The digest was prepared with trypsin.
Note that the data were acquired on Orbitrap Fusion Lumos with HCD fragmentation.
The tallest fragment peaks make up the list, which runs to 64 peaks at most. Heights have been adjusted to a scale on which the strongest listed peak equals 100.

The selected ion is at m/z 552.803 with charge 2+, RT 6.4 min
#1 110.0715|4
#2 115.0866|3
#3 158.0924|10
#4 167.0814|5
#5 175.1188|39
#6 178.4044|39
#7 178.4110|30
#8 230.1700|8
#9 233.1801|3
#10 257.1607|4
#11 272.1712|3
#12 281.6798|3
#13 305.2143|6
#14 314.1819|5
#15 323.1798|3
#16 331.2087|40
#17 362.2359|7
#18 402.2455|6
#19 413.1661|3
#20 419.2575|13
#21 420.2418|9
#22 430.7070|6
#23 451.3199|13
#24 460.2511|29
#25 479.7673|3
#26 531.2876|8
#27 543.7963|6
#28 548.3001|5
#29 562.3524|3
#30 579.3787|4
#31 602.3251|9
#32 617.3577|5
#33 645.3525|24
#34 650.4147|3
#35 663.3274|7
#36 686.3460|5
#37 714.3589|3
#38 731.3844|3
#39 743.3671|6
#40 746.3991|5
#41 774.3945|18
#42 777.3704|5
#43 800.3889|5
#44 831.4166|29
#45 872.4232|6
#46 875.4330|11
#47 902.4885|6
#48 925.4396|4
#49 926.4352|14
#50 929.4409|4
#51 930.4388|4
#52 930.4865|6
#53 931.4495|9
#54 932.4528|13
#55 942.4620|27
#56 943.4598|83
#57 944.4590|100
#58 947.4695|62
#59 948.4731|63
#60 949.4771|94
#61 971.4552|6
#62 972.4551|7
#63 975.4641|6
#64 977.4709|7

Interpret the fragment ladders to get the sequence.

Since the precursor at m/z 552.803 has charge 2+, its neutral mass is 1103.591 Da.

y series (read from the C-terminus; start 19.018, water plus a proton):
y1 175.1188: +156.1010 = R
y? 331.2087: +156.0899 = a mass that would fit R, or G + V
y? 460.2511: +129.0424 = E
y? 686.3460: +226.0949 = a mass that would fit E + P
y? 743.3671: +57.0211 = G
Intact peptide (MH+) less the final y ion: 361.23 = G with the terminal +304.21

From a start of one proton (1.007), the b ions read from the N-terminal end:
b1 362.2359: +361.2286 = G with the terminal +304.21
b2 419.2575: +57.0216 = G
b4 645.3525: +226.0950 = a mass that would fit E + P
b5 774.3945: +129.0420 = E
b6 831.4166: +57.0221 = G
b7 930.4865: +99.0699 = V
What remains between the final b ion and the whole peptide (MH+, less water)? 156.10 = R

That gives [TMTpro]-GG[gap 226.0950]EGVR; these steps do not settle the rest.

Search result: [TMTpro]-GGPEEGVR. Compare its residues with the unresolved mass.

- PE: calculated 226.095, observed 226.0950
The peptide's calculated mass is 1103.590 Da.

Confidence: confident
Annotation: 175.12 y1; 331.21 y3; 460.25 y4; 686.35 y6; 743.37 y7; 362.24 b1; 419.26 b2; 645.35 b4; 774.39 b5; 831.42 b6; 930.49 b7; 158.09 y1-NH3; 257.16 y2-NH3; 314.18 y3-NH3; 617.36 a4; 746.40 a5; 902.49 a7; 543.80 parent-H2O(2+); 413.17 internal GPEE; 305.21 tag ion